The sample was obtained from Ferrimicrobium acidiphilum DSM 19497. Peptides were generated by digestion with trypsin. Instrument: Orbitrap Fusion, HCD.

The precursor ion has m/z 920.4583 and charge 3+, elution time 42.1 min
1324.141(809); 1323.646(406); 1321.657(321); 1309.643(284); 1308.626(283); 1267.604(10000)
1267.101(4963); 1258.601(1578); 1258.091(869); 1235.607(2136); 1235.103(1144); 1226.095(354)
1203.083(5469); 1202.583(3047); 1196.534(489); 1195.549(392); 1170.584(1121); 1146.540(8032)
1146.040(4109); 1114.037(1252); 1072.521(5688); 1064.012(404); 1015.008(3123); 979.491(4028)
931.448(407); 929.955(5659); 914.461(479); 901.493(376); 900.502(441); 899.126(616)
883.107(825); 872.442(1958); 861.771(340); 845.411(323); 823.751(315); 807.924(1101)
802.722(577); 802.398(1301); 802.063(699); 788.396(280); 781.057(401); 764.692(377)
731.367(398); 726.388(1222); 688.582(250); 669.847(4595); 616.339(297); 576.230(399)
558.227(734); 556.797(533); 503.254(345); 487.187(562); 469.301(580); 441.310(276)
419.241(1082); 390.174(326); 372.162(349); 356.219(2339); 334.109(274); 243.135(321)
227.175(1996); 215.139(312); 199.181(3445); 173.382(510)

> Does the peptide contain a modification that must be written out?
Reportable modification: yes; oxidation on M5.

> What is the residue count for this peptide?
The peptide is 23 residues long.

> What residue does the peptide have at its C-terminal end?
F, that is, phenylalanine.

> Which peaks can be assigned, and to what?
a2 at 199.181 | int(IE-CO) at 215.139 | b2 at 227.175 | int(IE) at 243.135 | int(M[Oxidation]DA) at 334.109 | b3 at 356.219 | int(ELM[Oxidation]-H2O) at 372.162 | int(ELM[Oxidation]) at 390.174 | y3 at 419.241 | a4 at 441.310 | b4 at 469.301 | int(IELM[Oxidation]) at 503.254 | y9(2+) at 556.797 | b5 at 616.339 | y11(2+) at 669.847 | y12(2+) at 726.388 | b6 at 731.367 | b7 at 802.398 | y13(2+) at 807.924 | y14(2+) at 872.442 | precursor-CH4SO(3+) at 899.126 | y7 at 900.502 | precursor-H2O(3+) at 914.461 | y15(2+) at 929.955 | y16(2+) at 979.491 | y17(2+) at 1015.008 | y18-NH3(2+) at 1064.012 | y18(2+) at 1072.521 | y19-CH4SO(2+) at 1114.037 | y19(2+) at 1146.040 | y19(2+) 13C at 1146.540 | y20-CH4SO(2+) at 1170.584 | y20(2+) at 1202.583 | y20(2+) 13C at 1203.083 | y21-CH4SO(2+) at 1235.103 | y21-CH4SO(2+) 13C at 1235.607 | y21-H2O(2+) at 1258.091 | y21-NH3(2+) at 1258.601 | y21(2+) at 1267.101 | y21(2+) 13C at 1267.604 | y11-NH3 at 1321.657 | y22(2+) at 1323.646 | y22(2+) 13C at 1324.141

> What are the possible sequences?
{"IIELM[Oxidation]DAVDEYIPEPDRPLDRPF": 0.99}

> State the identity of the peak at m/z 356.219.
That peak, m/z 356.219, is b3: the first 3 residues (IIE), charge 1+.

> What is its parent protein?
Elongation factor Tu (tuf, A0A0D8FWX0), residues 190 to 212.